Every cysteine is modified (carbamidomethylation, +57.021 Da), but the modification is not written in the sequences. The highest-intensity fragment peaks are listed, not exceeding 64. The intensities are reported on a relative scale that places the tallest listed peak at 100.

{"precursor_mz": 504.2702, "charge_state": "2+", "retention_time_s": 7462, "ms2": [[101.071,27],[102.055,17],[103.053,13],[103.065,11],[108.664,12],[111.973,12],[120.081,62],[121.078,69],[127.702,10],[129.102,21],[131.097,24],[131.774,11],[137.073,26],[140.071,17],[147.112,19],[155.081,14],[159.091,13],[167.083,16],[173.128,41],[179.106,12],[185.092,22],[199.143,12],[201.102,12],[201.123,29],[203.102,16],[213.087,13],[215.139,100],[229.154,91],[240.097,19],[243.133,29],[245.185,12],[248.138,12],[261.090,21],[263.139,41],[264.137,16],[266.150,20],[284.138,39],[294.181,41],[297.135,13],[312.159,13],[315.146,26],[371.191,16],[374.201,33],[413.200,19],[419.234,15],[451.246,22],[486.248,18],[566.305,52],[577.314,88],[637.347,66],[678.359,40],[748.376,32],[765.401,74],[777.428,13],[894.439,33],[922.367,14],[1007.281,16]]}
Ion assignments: Q immonium = 101.071; E immonium = 102.055; F immonium = 120.081; a(2) = 215.139; b(2) = 243.133; y(2) = 263.139; b(3) = 371.191; y(3) = 419.234; y(4) = 566.305; y(5) = 637.347; y(6)-NH3 = 748.376; y(6) = 765.401; y(7) = 894.439
Proposed peptide: LEQAFRPF [99%]
Chemical formula: C48H70N12O12
Monoisotopic mass: 1006.5236 Da
Precursor error: +2.2 ppm
Bonds covered: 6 of 7
Cleavage: one end was not made by the enzyme

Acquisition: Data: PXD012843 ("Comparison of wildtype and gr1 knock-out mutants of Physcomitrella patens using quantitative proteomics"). The sample is from Physcomitrium patens. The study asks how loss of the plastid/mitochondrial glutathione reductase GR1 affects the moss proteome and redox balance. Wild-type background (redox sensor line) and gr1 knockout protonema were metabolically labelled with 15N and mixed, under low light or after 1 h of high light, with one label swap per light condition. Experimental condition: material: protonema; treatment: low light; mixed genotypes: wild type background (plastid roGFP2 sensor line) and gr1 knockout. Proteolysis was carried out with trypsin. Mass spectrometer Q Exactive, fragmentation HCD.